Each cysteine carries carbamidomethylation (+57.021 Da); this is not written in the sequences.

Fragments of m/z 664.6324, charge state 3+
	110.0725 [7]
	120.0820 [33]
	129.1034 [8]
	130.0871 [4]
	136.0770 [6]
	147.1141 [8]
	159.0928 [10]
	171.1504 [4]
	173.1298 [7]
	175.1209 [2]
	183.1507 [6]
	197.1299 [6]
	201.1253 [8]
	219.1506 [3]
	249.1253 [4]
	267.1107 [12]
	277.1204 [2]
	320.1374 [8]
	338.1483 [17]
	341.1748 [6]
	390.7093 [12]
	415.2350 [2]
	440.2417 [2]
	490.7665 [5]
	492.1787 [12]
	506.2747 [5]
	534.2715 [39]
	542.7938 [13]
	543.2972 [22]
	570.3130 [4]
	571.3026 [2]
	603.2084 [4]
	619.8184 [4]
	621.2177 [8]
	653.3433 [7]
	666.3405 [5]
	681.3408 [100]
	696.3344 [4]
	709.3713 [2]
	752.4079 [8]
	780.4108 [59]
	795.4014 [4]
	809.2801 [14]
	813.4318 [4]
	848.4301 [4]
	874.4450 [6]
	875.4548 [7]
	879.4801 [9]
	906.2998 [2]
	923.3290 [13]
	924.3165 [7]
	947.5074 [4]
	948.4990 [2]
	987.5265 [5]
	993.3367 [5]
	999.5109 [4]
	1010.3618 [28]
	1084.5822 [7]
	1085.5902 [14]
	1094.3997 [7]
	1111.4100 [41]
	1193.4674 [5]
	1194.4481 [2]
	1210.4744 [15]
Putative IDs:
#1 HEAPVFVVTSN(deam)GMEWCK (prob. 60%)
#2 HEAPVFVVTSNGMEWCK picked at isotope +1 (prob. 25%)
A deamidated peptide is hard to tell from a heavier isotope of the unmodified one.
Organism: Homo sapiens | Observed mass: 1990.875 Da
Peak assignments for the leading candidate: 110.07 immonium H | 120.08 immonium F | 129.10 y1-H2O | 130.09 y1-NH3 | 147.11 y1 | 159.09 immonium W | 173.13 internal VT-CO | 197.13 internal PV | 201.13 internal VT | 267.11 b2 | 320.14 b3-H2O | 338.15 b3 | 341.17 b6(2+) | 390.71 b7(2+) | 415.24 internal APVF | 440.24 b8(2+) | 490.77 b9(2+) | 506.27 a5 | 534.27 b5 | 653.34 a6 | 681.34 b6 | 780.41 b7 | 879.48 b8

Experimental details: Sample organism: Homo sapiens. Proteolysis: trypsin. The method of fragmentation was HCD.